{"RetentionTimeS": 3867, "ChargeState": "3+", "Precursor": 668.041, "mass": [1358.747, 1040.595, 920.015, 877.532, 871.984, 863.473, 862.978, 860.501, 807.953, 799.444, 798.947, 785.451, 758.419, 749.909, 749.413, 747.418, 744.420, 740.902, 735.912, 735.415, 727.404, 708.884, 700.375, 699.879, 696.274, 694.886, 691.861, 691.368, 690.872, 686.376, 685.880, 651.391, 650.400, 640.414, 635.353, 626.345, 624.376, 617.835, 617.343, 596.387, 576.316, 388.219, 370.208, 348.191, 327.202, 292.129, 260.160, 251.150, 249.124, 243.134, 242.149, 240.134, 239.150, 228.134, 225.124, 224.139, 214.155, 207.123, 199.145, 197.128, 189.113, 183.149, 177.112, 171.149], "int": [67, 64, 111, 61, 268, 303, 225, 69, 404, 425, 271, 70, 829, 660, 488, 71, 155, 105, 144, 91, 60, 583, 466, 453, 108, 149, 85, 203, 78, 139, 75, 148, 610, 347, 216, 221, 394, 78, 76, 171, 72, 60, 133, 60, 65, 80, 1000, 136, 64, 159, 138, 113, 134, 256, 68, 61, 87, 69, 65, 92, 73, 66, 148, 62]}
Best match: QKKEIHLYQTFVVQLQ
Estimated confidence: 90%
Theoretical neutral mass: 2001.1047 Da
Intensity explained: 70%
Protein match: Cytokine receptor common subunit gamma (IL2RG, P31785)
Species: Homo sapiens
Measured neutral mass: 2001.101 Da
Order taken from the database: Q1-L7, Q9-T10, L15-Q16
Matched peaks: int VV-CO = 171.149; int VV = 199.145; int VQ = 228.134; b(2)-H2O = 239.150; b(2)-NH3 = 240.134; y(2)-H2O = 242.149; y(2)-NH3 = 243.134; int TF = 249.124; int IH = 251.150; y(2) = 260.160; int YQ = 292.129; int VVQ = 327.202; int TFV = 348.191; y(3)-H2O = 370.208; y(3) = 388.219; b(9)-NH3^2 = 576.316; b(10)-H2O^2 = 626.345; b(10)^2 = 635.353; b(11)-H2O^2 = 699.879; b(11)-NH3^2 = 700.375; b(11)^2 = 708.884; y(12)-H2O^2 = 735.912; b(6)-NH3 = 747.418; b(12)-H2O^2 = 749.413; b(12)-NH3^2 = 749.909; b(12)^2 = 758.419; b(13)-H2O^2 = 798.947; b(13)-NH3^2 = 799.444; b(13)^2 = 807.953; b(7)-NH3 = 860.501; b(14)-H2O^2 = 862.978; b(14)-NH3^2 = 863.473; b(14)^2 = 871.984; b(7) = 877.532; b(15)-NH3^2 = 920.015; b(8) = 1040.595

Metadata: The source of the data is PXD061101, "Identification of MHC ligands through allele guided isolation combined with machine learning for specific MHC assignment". The analysed material came from Homo sapiens. The sample: strain: LP-1; material: cell line MHC class I immunopeptides; extract: 35% acetonitrile C18 elution. Protease digestion: not performed. MS/MS on Q Exactive, fragmentation by HCD.